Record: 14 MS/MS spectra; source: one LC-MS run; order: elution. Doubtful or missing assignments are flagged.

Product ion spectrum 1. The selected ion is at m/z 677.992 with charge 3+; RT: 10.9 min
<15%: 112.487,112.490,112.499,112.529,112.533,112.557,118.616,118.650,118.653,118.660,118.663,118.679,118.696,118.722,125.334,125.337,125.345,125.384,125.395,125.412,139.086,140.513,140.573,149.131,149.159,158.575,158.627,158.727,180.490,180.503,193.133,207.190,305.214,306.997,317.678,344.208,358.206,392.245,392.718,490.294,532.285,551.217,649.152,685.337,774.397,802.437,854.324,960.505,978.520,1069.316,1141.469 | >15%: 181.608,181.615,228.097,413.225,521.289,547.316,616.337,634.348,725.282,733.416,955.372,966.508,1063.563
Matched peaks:
  725.282 y6
  854.324 y7
  955.372 y8
  1141.469 y10
  490.294 b2
  547.316 b3
  634.348 b4
  733.416 b5
  978.520 b8
  616.337 b4-18
  802.437 b6-18
  960.505 b8-18
  305.214 tag ion
Proposed peptide: [+304.2071]-GQGSVSASVTEGQQNEQ with a sodium ion in place of a proton (+21.982 Da); the site is not settled (prob. 0.90)

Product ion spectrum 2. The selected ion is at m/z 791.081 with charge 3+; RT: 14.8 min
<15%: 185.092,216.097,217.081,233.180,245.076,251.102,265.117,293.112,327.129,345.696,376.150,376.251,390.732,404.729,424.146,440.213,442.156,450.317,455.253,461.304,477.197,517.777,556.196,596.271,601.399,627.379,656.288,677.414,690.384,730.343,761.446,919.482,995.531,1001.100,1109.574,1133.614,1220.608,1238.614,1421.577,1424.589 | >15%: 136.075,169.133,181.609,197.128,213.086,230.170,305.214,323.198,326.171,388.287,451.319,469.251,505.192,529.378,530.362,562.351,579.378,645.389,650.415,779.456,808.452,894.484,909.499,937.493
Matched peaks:
  451.319 y1
  579.378 y2
  650.415 y3
  779.456 y4
  894.484 y5
  995.531 y6
  1109.574 y7
  1238.614 y8
  530.362 b2
  645.389 b3
  323.198 b3^2
  808.452 b4
  404.729 b4^2
  937.493 b5
  469.251 b5^2
  517.777 b6^2
  1133.614 b7
  562.351 y2-17
  761.446 y4-18
  1220.608 y8-18
  627.379 b3-18
  919.482 b5-18
  909.499 a5
  169.133 int(PV-28)
  185.092 int(PD-28)
  197.128 int(PV)
  213.086 int(PD)
  216.097 int(NT)
  217.081 int(TD)
  245.076 int(DE)
  265.117 int(YE-28)
  293.112 int(YE)
  326.171 int(EPV)
  376.150 int(PDY)
  440.213 int(PVEN)
  505.192 int(PDYE)
  656.288 int(PVENTD)
  136.075 Y immonium
  305.214 tag ion
Proposed peptide: K[+304.2071]PDYEPVENTDEAQK[+304.2071] (prob. 0.95)
Explained intensity: 75%
Bond coverage: 13 of 14
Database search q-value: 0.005
Order not fixed by the main ion series: K1-P2

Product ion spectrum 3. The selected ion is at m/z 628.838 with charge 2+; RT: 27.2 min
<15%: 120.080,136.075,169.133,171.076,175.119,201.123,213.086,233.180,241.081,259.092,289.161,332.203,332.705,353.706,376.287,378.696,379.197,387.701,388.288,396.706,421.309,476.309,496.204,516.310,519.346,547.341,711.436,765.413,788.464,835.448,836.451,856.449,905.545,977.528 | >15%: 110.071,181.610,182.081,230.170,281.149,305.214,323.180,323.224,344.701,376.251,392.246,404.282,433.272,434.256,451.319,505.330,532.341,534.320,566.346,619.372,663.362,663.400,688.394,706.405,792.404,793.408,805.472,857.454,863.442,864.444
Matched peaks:
  182.081 y1
  281.149 y2
  376.251 b1
  433.272 b2
  534.320 b3
  663.362 b4
  792.404 b5
  863.442 b6
  516.310 b3-18
  835.448 a6
  136.075 Y immonium
  305.214 tag ion
Proposed peptide: [+304.2071]-AGTEEAIVY (prob. 0.99)
Explained intensity: 25%
Bond coverage: 8 of 8
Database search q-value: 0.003
Termini: one end was not made by the enzyme
Order not fixed by the main ion series: none

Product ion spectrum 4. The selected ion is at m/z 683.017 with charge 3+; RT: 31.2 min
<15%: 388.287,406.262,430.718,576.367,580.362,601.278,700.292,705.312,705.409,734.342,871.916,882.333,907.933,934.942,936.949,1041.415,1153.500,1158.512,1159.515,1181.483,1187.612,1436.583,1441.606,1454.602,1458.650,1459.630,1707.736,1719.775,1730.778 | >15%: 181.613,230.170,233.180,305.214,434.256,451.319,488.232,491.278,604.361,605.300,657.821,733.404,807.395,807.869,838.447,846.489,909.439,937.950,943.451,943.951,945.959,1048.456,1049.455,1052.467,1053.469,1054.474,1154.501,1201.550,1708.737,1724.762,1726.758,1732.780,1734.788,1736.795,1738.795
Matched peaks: none
Proposed peptide: not identified

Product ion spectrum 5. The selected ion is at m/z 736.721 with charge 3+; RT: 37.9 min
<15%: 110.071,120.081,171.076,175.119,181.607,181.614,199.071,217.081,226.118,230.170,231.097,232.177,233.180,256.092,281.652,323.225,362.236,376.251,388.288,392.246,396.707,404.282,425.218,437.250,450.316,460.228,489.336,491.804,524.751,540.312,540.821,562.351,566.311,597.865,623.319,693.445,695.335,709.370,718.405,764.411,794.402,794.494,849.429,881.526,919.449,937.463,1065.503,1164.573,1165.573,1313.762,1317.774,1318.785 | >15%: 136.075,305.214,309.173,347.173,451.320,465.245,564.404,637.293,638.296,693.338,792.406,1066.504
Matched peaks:
  451.320 y1
  564.404 y2
  693.445 y3
  794.494 y4
  881.526 y5
  465.245 b1
  693.338 b3
  792.406 b4
  849.429 b5
  1065.503 b7
  1164.573 b8
  437.250 a1
  764.411 a4
  136.075 Y immonium
  305.214 tag ion
  1165.573 b8 13C
Proposed peptide: [+304.2071]-C[+57.0215]PMVGSEVYSTEIK[+304.2071] (prob. 0.99)
Explained intensity: 41%
Bond coverage: 11 of 13
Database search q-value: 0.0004
Termini: one end was not made by the enzyme
Order not fixed by the main ion series: P2-M3, S6-E7

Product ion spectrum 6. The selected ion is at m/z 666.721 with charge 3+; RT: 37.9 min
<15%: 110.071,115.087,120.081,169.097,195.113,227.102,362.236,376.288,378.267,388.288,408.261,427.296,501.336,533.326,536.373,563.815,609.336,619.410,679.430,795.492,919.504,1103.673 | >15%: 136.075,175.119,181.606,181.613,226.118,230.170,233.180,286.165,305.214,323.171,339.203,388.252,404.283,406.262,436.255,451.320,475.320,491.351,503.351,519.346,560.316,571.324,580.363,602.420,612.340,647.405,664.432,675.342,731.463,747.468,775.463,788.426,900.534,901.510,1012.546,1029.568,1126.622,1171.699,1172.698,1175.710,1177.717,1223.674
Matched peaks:
  175.119 y1
  560.316 y5
  675.342 y6
  788.426 y7
  901.510 y8
  1029.568 y9
  1126.622 y10
  563.815 y10^2
  1223.674 y11
  612.340 y11^2
  406.262 b1
  519.346 b2
  647.405 b3
  775.463 b4
  1012.546 y9-17
  501.336 b2-18
  378.267 a1
  491.351 a2
  619.410 a3
  747.468 a4
  195.113 int(PP)
  226.118 int(QP)
  323.171 int(QPP)
  339.203 int(PQL)
  436.255 int(PPQL)
  305.214 tag ion
Proposed peptide: [+304.2071]-TIQQPPQLIDSANIR (prob. 0.90)
Explained intensity: 51%
Bond coverage: 11 of 14
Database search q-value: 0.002
Termini: one end was not made by the enzyme
Order not fixed by the main ion series: S11-I14

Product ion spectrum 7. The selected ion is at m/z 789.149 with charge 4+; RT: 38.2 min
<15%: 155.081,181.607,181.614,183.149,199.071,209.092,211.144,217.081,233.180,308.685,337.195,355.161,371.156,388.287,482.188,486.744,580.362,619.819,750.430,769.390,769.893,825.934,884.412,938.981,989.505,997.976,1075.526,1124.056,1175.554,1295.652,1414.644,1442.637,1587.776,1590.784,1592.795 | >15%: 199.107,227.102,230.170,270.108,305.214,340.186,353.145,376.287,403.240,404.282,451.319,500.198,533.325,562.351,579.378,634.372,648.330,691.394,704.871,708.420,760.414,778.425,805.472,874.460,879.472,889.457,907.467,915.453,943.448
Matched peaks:
  451.319 y1
  579.378 y2
  708.420 y3
  805.472 y4
  403.240 y4^2
  619.819 y9^2
  1295.652 y10
  648.330 y10^2
  704.871 y11^2
  769.390 y12^2
  825.934 y13^2
  874.460 y14^2
  938.981 y15^2
  989.505 y16^2
  1075.526 y18^2
  1124.056 y19^2
  404.282 b1
  533.325 b2
  634.372 b3
  691.394 b4
  778.425 b5
  907.467 b6
  562.351 y2-17
  760.414 b5-18
  889.457 b6-18
  376.287 a1
  750.430 a5
  879.472 a6
  155.081 int(PG)
  183.149 int(PL-28)
  199.071 int(SE-18)
  199.107 int(EP-28)
  209.092 int(EP-18)
  211.144 int(PL)
  217.081 int(SE)
  227.102 int(EP)
  270.108 int(PGD)
  340.186 int(EPL)
  355.161 int(PEQ)
  371.156 int(GSEP)
  500.198 int(PGDTE)
  305.214 tag ion
  769.893 y12^2 13C
Proposed peptide: [+304.2071]-VETGSEPGDTEPLELGGPGAEPEQK[+304.2071] and a sodium ion in place of a proton (+21.982 Da), position not fixed by the fragments (prob. 0.90)

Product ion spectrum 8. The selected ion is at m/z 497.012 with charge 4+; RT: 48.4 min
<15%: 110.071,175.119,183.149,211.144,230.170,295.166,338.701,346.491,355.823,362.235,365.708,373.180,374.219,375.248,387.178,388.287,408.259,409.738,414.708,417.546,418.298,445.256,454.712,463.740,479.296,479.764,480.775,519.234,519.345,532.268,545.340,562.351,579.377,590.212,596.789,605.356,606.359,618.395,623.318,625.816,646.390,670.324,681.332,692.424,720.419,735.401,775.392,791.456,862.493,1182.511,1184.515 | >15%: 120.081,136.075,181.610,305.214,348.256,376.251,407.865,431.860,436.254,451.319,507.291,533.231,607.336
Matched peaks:
  451.319 y1
  579.377 y2
  479.764 y5^2
  625.816 y7^2
  376.251 b1
  507.291 b2
  606.359 b3
  735.401 b4
  562.351 y2-17
  414.708 y4-17^2
  681.332 y8-18^2
  348.256 a1
  479.296 a2
  136.075 Y immonium
  305.214 tag ion
Proposed peptide: [+304.2071]-AMVEYEIDLQK[+304.2071] + a calcium ion in place of two protons (+37.947 Da) (site open) (prob. 0.90)

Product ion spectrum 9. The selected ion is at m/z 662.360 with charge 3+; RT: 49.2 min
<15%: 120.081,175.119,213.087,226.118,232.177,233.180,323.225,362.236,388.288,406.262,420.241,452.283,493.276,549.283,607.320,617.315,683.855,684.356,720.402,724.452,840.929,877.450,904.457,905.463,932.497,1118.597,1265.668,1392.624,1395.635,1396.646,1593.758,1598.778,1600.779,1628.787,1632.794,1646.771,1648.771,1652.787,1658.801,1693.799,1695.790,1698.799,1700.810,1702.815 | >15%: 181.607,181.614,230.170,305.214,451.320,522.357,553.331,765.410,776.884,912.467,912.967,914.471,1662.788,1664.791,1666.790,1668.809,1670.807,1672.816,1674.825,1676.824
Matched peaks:
  451.320 y1
  522.357 y2
  724.452 y4
  932.497 y6
  1118.597 y8
  1265.668 y9
  362.236 b1
  493.276 b2
  607.320 b4
  720.402 b5
  120.081 F immonium
  305.214 tag ion
Proposed peptide: [+304.2071]-GMGGLFSVGETTAK[+304.2071] with a sodium ion in place of a proton (+21.982 Da) (unlocalised) (prob. 0.75)

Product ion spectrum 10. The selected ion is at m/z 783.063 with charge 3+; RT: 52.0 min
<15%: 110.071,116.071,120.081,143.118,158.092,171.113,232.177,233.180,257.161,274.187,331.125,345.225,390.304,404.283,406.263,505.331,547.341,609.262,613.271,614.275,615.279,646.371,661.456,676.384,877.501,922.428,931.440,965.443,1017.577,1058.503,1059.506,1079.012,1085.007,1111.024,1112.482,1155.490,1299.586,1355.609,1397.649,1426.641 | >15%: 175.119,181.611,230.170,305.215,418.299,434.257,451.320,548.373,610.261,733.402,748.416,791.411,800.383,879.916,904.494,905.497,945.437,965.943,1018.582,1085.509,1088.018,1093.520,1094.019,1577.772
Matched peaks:
  175.119 y1
  274.187 y2
  345.225 y3
  646.371 y6
  733.402 y7
  1577.772 y14
  965.443 y18^2
  418.299 b1
  505.331 b2
  158.092 y1-17
  257.161 y2-17
  390.304 a1
  305.215 tag ion
  965.943 y18^2 13C
Proposed peptide: [+304.2071]-ISGADINSIC[+57.0215]QESGMLAVR with a sodium ion in place of a proton (+21.982 Da); the site is not settled (prob. 0.40)

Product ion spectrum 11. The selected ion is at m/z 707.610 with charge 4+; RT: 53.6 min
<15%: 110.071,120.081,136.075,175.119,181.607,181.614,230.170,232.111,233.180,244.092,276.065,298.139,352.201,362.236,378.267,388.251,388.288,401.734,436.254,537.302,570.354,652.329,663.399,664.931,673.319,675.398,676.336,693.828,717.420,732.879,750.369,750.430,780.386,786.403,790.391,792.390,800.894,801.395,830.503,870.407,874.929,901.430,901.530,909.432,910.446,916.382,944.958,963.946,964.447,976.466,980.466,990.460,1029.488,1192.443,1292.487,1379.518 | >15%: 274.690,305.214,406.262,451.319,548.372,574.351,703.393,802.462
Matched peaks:
  451.319 y1
  548.372 y2
  274.690 y2^2
  663.399 y3
  750.430 y4
  963.946 y14^2
  406.262 b1
  574.351 b3
  703.393 b4
  802.462 b5
  901.530 b6
  378.267 a1
  675.398 a4
  298.139 int(PAE)
  120.081 F immonium
  305.214 tag ion
  964.447 y14^2 13C
Proposed peptide: [+304.2071]-TPAEVVSTC[+57.0215]DITFAC[+57.0215]VSDPK[+304.2071] with a sodium ion in place of a proton (+21.982 Da); the site is not settled (prob. 0.40)

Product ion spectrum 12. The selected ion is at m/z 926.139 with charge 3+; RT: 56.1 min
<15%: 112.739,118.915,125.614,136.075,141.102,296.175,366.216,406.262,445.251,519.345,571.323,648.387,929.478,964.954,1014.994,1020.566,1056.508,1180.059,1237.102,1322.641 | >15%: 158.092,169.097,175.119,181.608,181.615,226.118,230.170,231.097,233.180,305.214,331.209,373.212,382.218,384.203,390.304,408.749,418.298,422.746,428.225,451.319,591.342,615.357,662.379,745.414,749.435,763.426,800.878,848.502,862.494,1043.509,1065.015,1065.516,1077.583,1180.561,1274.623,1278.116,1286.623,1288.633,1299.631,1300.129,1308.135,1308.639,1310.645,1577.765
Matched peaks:
  175.119 y1
  331.209 y3
  445.251 y4
  615.357 y6
  929.478 y9
  1577.765 y15
  964.954 y18^2
  1065.015 y20^2
  1180.059 y22^2
  418.298 b1
  519.345 b2
  648.387 b3
  749.435 b4
  848.502 b5
  158.092 y1-17
  428.225 y4-17
  1056.508 y20-17^2
  390.304 a1
  136.075 Y immonium
  305.214 tag ion
  1065.516 y20^2 13C
Proposed peptide: [+304.2071]-LTETVVTEYLNSGNANEAVNGVR with a sodium ion in place of a proton (+21.982 Da); the site is not settled (prob. 0.90)

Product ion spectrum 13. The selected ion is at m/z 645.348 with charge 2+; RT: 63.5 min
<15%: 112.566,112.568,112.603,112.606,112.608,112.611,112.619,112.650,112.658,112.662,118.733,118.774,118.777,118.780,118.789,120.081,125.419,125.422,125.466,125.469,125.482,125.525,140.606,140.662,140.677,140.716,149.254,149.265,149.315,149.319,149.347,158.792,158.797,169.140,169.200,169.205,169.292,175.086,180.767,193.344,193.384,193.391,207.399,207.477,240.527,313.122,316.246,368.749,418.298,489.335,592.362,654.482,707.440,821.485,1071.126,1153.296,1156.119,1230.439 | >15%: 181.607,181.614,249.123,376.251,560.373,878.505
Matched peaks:
  313.122 y2
  376.251 b1
  489.335 b2
  560.373 b3
  707.440 b4
  821.485 b5
  878.505 b6
  249.123 y2-64
  120.081 F immonium
Proposed peptide: [+304.2071]-ALAFNGVM[+15.9949]F (prob. 0.90)
Explained intensity: 17%
Bond coverage: 7 of 8
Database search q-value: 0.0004
Termini: one end was not made by the enzyme
Order not fixed by the main ion series: M8-F9

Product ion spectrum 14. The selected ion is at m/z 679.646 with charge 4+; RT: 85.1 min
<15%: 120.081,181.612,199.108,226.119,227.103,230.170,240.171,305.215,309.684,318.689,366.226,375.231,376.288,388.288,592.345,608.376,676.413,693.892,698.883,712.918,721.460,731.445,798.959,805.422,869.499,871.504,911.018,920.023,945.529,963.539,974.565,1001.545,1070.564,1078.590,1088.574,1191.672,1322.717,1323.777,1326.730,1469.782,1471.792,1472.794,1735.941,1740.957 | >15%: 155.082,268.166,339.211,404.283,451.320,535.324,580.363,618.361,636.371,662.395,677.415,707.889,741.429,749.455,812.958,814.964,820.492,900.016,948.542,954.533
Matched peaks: none
Proposed peptide: none found

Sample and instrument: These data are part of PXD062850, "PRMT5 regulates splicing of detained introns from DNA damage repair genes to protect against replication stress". Material from Homo sapiens was analysed. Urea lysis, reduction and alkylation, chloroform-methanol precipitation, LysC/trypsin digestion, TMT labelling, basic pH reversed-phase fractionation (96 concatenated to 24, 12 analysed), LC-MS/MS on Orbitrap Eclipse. Conditions of this sample: material: Merkel cell carcinoma cells. The proteins had been digested by trypsin. Acquisition details: instrument Orbitrap Eclipse, fragmentation HCD.